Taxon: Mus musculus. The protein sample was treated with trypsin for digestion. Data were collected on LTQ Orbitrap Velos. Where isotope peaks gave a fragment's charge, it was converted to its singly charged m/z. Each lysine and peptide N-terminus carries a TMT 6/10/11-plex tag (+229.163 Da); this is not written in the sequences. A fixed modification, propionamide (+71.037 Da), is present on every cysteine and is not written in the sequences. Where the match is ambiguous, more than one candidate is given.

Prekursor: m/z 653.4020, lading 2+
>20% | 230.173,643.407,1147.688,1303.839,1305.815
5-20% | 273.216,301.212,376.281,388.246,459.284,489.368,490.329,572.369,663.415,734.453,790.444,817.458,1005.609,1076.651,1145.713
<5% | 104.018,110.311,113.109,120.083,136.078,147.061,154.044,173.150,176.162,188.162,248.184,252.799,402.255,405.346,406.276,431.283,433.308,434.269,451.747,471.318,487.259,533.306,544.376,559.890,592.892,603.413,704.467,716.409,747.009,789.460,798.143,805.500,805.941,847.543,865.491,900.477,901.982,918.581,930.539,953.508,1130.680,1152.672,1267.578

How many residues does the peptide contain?
Residues: 8.

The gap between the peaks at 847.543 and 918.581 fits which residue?
The gap equals 71.038 and corresponds to alanine (A), which has a residue mass of 71.037.

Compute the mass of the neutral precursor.
1304.789 Da, obtained as 2 × (m/z − 1.00728).

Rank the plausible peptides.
{"ASALACLK": "99%"}

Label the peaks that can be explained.
tag ion at 230.173; a1+ at 273.216; b1+ at 301.212; y1+ at 376.281; b2+ at 388.246; a3+ at 431.283; b3+ at 459.284; y2+ at 489.368; a4+ at 544.376; b4+ at 572.369; b5+ at 643.407; y3+ at 663.415; y4+ at 734.453; a6+ at 789.460; b6+ at 817.458; y5+ at 847.543; y6+ at 918.581; b7+ at 930.539; y7+ at 1005.609; prec+ at 1305.815